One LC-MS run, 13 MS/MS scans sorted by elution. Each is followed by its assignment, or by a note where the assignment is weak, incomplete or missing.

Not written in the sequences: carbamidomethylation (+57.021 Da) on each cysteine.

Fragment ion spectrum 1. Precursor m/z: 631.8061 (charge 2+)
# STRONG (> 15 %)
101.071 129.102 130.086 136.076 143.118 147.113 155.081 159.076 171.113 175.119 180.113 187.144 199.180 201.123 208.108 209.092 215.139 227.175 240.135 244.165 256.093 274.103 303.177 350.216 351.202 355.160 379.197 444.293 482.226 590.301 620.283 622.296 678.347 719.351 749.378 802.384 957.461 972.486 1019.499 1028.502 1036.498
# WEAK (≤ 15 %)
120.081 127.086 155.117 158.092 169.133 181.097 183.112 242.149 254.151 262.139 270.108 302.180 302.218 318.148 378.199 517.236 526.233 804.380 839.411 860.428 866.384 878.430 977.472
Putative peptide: QPGIM(ox)VGMEQR with an M+1 precursor [very strong, 99%]
Mods: oxidation on M5
Share of listed intensity explained: 29%
Observed mass: 1261.598 Da (M+1 peak)
Explained peaks: 101.071: a1, 158.092: y1-NH3, 175.119: y1, 208.108: b2-H2O, 209.092: b2-NH3, 303.177: y2, 318.148: internal-GIM(ox), 379.197: b4-NH3, 526.233: b5-NH3, 620.283: y5, 622.296: p-H2O 2+, 719.351: y6, 802.384: y7-CH4SO, 866.384: y7, 1036.498: y9

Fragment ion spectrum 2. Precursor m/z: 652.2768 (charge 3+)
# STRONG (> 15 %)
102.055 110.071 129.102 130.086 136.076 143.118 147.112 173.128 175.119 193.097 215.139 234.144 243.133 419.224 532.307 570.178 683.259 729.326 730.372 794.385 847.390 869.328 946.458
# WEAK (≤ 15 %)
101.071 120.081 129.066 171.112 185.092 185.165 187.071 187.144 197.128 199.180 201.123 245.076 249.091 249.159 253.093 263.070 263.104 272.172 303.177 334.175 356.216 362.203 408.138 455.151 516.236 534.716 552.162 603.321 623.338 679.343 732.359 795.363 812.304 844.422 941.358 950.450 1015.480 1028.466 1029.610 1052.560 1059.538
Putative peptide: SDHDDLEGAGYDM(ox)IGGASK with an M+1 precursor [very strong, 99%]
Mods: oxidation on M13
Share of listed intensity explained: 61%
Observed mass: 1953.809 Da (M+1 peak)
Explained peaks: 101.071: internal-GA-CO, 102.055: imm(E), 110.071: imm(H), 129.066: internal-GA, 129.102: y1-H2O, 130.086: y1-NH3, 136.076: imm(Y), 143.118: internal-IG-CO, 147.112: y1, 171.112: internal-IG, 187.071: internal-EG, 215.139: internal-LE-CO, 234.144: y2, 243.133: internal-LE, 253.093: internal-DH, 263.070: internal-DM(ox), 362.203: y4, 419.224: y5, 455.151: b4, 532.307: y6, 552.162: b5-H2O, 570.178: b5, 679.343: y7, 683.259: b6, 730.372: y8-CH4SO, 812.304: b7, 869.328: b8, 950.450: y10-CH4SO

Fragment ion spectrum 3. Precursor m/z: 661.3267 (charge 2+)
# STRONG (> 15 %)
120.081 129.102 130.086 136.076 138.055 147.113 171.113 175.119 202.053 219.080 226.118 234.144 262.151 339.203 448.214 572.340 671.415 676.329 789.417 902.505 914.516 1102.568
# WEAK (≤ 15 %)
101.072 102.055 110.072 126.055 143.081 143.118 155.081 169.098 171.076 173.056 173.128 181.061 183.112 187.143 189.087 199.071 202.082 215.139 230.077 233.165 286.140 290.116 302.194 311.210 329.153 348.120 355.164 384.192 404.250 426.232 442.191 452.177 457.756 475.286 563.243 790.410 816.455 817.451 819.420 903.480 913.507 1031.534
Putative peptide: AM(ox)AELILDGESR with an M+1 precursor [very strong, 99%]
Mods: oxidation on M2
Share of listed intensity explained: 30%
Observed mass: 1320.639 Da (M+1 peak)
Explained peaks: 102.055: imm(E), 155.081: b2-CH4SO, 175.119: y1, 219.080: b2, 226.118: b3-CH4SO, 262.151: y2, 286.140: internal-LDG, 290.116: b3, 348.120: internal-M(ox)AE, 448.214: y4, 563.243: y5, 676.329: y6, 789.417: y7, 902.505: y8, 1031.534: y9, 1102.568: y10

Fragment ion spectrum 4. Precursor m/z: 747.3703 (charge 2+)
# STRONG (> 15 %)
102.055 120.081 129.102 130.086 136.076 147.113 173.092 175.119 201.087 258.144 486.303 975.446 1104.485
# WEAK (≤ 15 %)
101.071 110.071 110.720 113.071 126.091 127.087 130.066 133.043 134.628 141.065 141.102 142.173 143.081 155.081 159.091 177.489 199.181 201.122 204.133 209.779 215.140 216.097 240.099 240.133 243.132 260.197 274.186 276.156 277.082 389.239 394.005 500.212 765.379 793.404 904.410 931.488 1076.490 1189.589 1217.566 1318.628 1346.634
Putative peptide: AELDRDFQELEK with an M+1 precursor [very strong, 99%]
Mods: none
Share of listed intensity explained: 59%
Observed mass: 1492.726 Da (M+1 peak)
Explained peaks: 101.071: imm(Q), 102.055: imm(E), 120.081: imm(F), 129.102: y1-H2O, 130.086: y1-NH3, 147.113: y1, 173.092: a2, 201.087: b2, 215.140: internal-EL-CO, 243.132: internal-EL, 258.144: y2-H2O, 276.156: y2, 389.239: y3, 793.404: y6, 975.446: b8, 1104.485: b9, 1189.589: a10, 1217.566: b10, 1318.628: a11, 1346.634: b11

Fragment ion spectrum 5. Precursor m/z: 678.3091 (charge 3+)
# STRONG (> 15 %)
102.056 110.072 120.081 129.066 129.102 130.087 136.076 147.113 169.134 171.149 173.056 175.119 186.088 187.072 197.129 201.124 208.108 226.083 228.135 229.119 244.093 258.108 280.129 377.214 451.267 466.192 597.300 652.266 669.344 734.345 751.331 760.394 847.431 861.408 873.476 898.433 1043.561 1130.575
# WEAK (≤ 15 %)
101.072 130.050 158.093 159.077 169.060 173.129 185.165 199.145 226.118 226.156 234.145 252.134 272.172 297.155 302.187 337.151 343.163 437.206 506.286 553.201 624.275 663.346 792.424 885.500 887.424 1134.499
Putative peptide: DQHDGVVFTGDTYGYTTR with an M+1 precursor [very strong, 99%]
Mods: none
Share of listed intensity explained: 35%
Observed mass: 2031.905 Da (M+1 peak)
Explained peaks: 101.072: imm(Q), 110.072: imm(H), 120.081: imm(F), 136.076: imm(Y), 158.093: y1-NH3, 175.119: y1, 226.083: b2-H2O, 244.093: b2, 377.214: y3, 553.201: b5, 597.300: y5, 624.275: a6, 652.266: b6, 751.331: b7, 861.408: y7, 1134.499: y10

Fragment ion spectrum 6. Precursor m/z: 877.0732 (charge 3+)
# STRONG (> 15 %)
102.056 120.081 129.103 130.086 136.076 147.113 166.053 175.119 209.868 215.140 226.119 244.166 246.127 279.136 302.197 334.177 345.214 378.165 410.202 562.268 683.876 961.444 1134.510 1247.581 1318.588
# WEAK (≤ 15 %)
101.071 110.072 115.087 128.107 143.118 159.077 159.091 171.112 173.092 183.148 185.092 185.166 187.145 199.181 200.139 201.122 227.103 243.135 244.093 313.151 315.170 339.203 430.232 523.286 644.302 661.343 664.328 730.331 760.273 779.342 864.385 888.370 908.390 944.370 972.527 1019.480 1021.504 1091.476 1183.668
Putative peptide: DASGQDGEPSPQLVLDTEQVGCTPK with an M+1 precursor [strong, 85%]
Mods: only the fixed ones
Share of listed intensity explained: 32%
Observed mass: 2628.198 Da (M+1 peak)
Explained peaks: 101.071: imm(Q), 102.056: imm(E), 129.103: y1-H2O, 130.086: y1-NH3, 147.113: y1, 159.077: a2, 244.166: y2, 313.151: internal-SPQ, 339.203: internal-PQL, 345.214: y3, 410.202: internal-PSPQ, 523.286: internal-PSPQL, 562.268: y5, 644.302: y6-NH3, 661.343: y6, 760.273: b8, 944.370: b10, 1019.480: y9, 1134.510: y10, 1247.581: y11

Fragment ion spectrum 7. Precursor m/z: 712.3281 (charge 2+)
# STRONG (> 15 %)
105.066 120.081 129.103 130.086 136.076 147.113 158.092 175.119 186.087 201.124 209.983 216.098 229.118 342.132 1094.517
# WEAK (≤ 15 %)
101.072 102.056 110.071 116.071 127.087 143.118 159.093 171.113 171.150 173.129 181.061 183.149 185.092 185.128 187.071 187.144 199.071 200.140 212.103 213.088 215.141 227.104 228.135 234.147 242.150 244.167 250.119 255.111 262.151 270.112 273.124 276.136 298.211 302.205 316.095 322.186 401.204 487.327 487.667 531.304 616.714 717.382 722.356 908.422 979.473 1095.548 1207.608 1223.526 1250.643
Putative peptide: TPEDAWSIMESR with an M+2 precursor [moderate, 75%]
Observed mass: 1422.642 Da (M+2 peak)
Explained peaks: 102.056: imm(E), 158.092: y1-NH3, 159.093: imm(W), 171.113: a2, 175.119: y1, 262.151: y2, 722.356: y6, 908.422: y7, 979.473: y8, 1223.526: y10

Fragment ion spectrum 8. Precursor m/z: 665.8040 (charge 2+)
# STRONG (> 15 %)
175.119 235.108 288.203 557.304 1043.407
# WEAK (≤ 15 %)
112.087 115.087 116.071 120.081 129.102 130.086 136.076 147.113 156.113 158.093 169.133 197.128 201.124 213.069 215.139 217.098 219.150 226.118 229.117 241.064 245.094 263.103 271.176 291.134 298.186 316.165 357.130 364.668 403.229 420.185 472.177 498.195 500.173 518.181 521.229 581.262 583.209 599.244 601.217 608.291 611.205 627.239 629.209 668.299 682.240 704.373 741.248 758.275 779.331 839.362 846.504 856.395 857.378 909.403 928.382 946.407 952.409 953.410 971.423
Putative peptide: DFVGGEFPGDLR and a sodium ion in place of a proton (+21.982 Da), position not fixed by the fragments [strong, 90%]
Observed mass: 1329.593 Da
Explained peaks: 112.087: imm(R-NH3), 120.081: imm(F), 158.093: y1-NH3, 175.119: y1, 201.124: internal-DL-CO, 229.117: internal-DL, 235.108: a2, 245.094: b2-H2O, 263.103: b2, 271.176: y2-NH3, 288.203: y2, 403.229: y3, 557.304: y5, 599.244: a6, 608.291: y11 2+, 627.239: b6, 704.373: y6, 928.382: b9, 952.409: y9-NH3, 1043.407: b10

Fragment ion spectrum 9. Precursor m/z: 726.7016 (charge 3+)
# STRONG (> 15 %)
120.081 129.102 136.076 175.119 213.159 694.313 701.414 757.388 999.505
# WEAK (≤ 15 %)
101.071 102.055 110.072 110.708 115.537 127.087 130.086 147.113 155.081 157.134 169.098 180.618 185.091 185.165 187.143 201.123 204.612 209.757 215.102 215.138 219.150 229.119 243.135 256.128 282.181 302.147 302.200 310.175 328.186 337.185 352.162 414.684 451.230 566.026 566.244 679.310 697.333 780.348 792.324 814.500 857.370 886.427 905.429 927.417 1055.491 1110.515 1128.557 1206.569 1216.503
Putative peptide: DVHVNEYSTGNFLGPTVLSK with an M+1 precursor [strong, 90%]
Mods: none
Share of listed intensity explained: 45%
Observed mass: 2177.083 Da (M+1 peak)
Explained peaks: 102.055: imm(E), 110.072: imm(H), 120.081: imm(F), 129.102: y1-H2O, 130.086: y1-NH3, 136.076: imm(Y), 147.113: y1, 215.102: b2, 215.138: y4-NH3 2+, 256.128: internal-GPT, 352.162: b3, 451.230: b4, 694.313: b6, 701.414: y7, 814.500: y8, 857.370: b7, 1216.503: b11

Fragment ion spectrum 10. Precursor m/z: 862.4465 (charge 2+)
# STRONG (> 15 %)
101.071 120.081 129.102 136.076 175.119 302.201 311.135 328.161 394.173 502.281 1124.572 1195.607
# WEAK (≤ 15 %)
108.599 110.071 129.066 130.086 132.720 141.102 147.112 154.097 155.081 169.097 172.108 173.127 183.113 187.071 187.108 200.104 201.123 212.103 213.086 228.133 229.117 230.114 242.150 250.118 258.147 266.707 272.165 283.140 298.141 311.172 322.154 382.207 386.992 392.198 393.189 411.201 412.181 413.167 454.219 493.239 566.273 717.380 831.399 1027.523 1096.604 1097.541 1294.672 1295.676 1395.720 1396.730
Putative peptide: QAQTVAPYFNTLVDR with an M+1 precursor [very strong, 99%]
Mods: none
Share of listed intensity explained: 60%
Observed mass: 1722.878 Da (M+1 peak)
Explained peaks: 101.071: a1, 120.081: imm(F), 136.076: imm(Y), 141.102: internal-AP-CO, 169.097: internal-AP, 172.108: a2, 173.127: internal-TV-CO, 175.119: y1, 183.113: internal-TV-H2O, 200.104: b2, 201.123: internal-TV, 212.103: internal-QT-H2O, 230.114: internal-QT, 311.135: b3-NH3, 328.161: b3, 411.201: b4-H2O, 412.181: b4-NH3, 717.380: y6, 1027.523: y8, 1124.572: y9, 1195.607: y10, 1294.672: y11, 1295.676: y11 M+1, 1395.720: y12, 1396.730: y12 M+1

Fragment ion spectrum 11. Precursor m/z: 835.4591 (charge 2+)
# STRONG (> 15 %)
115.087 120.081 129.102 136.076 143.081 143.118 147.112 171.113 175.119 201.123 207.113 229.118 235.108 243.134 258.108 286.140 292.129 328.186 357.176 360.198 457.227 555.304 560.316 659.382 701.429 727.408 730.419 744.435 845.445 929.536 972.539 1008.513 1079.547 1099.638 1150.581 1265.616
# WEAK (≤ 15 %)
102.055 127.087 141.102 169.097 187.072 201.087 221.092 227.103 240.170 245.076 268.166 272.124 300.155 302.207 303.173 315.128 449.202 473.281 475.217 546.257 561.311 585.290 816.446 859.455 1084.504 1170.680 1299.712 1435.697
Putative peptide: DLVEAGIIDPTK(carb)VTR [strong, 90%]
Mods: carbamylation on K12
Precursor mass error: -0.6 ppm
Share of listed intensity explained: 28%
Observed mass: 1668.904 Da
Explained peaks: 102.055: imm(E), 175.119: y1, 201.123: a2, 229.118: b2, 258.108: internal-EAG, 300.155: internal-VEA, 328.186: b3, 357.176: internal-VEAG, 457.227: b4, 585.290: b6, 727.408: y6-NH3, 744.435: y6, 859.455: y7, 972.539: y8

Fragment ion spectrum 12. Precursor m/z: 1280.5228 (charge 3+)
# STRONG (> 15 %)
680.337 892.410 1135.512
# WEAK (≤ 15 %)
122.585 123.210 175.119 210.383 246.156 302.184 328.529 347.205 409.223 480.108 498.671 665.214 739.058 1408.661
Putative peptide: GTDGTDYGPEDWDQVSCTDTETCLGWPDGFETAR with an M+1 precursor [weak, 60%]
Observed mass: 3838.547 Da (M+1 peak)
Explained peaks: 175.119: y1, 246.156: y2, 347.205: y3, 680.337: y6, 892.410: y8, 1135.512: y10

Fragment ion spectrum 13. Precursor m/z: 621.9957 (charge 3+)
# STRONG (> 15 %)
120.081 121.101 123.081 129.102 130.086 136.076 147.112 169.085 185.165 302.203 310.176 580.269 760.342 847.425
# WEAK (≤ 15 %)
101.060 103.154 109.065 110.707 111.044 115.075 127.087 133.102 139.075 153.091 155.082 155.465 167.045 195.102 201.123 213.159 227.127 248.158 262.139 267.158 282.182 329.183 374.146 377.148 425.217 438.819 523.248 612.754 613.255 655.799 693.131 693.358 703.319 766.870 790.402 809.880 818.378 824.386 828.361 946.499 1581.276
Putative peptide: LTNIFGGDVVGPLGGGFDK with an M+1 precursor [very strong, 99%]
Mods: none
Share of listed intensity explained: 29%
Observed mass: 1862.965 Da (M+1 peak)
Explained peaks: 120.081: imm(F), 129.102: y1-H2O, 130.086: y1-NH3, 147.112: y1, 262.139: y2, 329.183: b3, 523.248: y5, 580.269: y6, 693.358: y7, 790.402: y8, 847.425: y9, 946.499: y10

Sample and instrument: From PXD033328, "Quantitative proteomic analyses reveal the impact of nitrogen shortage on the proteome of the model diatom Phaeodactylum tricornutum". Sample: Phaeodactylum tricornutum. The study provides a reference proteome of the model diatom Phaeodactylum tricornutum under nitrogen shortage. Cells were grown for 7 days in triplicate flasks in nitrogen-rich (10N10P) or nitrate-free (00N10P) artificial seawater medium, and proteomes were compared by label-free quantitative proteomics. 20 µg protein stacked in NuPAGE gel, in-gel trypsin digestion, tip-based strong cation exchange into 4 fractions, C18 desalting; nanoLC (Reprosil C18, 140 min gradient) on Q Exactive HF, data-dependent MS/MS. Sample conditions: strain: Pt1 CCMP2561; material: cells; time: 7 days. Peptides were produced with trypsin as the protease. Run on Q Exactive HF, fragmented with HCD.